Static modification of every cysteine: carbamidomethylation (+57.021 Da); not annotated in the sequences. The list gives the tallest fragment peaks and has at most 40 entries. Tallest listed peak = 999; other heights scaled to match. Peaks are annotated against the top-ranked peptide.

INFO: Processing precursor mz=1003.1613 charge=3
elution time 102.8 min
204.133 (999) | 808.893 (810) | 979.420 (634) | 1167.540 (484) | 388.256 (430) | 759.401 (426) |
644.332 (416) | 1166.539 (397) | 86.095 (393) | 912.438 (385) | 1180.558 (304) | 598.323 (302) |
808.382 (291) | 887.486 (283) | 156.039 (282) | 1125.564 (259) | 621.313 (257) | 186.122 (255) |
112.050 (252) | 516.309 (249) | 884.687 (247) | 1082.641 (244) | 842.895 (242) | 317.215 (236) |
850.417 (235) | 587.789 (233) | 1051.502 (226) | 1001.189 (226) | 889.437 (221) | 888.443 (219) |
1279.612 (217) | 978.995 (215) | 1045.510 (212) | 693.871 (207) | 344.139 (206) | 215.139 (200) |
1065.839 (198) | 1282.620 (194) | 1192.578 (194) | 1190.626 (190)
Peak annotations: {"204.133": "y2", "317.215": "y3", "388.256": "y4", "516.309": "y5", "759.401": "y8", "888.443": "y9", "1051.502": "y10", "1166.539": "y11", "1279.612": "y12", "1045.510": "b10", "808.382": "b15++", "978.995": "b18++", "186.122": "y2-H2O", "86.095": "Imm-L/I", "1167.540": "y11 isotope"}
Shortlist:
#1 TFGDHLGVAFQLVDDLLDYEGDAQALGK [strong]
Modified residues: none | Chemical formula: C135H203N33O45 | Theoretical neutral mass: 3006.4611 Da | Error: +0.3 ppm | Bond coverage: 11 of 27 | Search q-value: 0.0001 | Protein: Polyprenyl synthetase family protein (HU747_13055, A0ABR6V7U9) | Position in protein: 198-225 | Taxon: Pseudomonas taiwanensis | Precursor neutral mass: 3006.462 Da | Order not fixed by the main ion series: T1-F10, Q11-D15, G21-A23, G27-K28

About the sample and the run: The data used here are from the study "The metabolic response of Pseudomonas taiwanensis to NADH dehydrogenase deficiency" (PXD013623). The biological source of the sample is Pseudomonas taiwanensis. Peptides were generated by digestion with trypsin. Analysis was carried out on 6550 iFunnel Q-TOF LC/MS.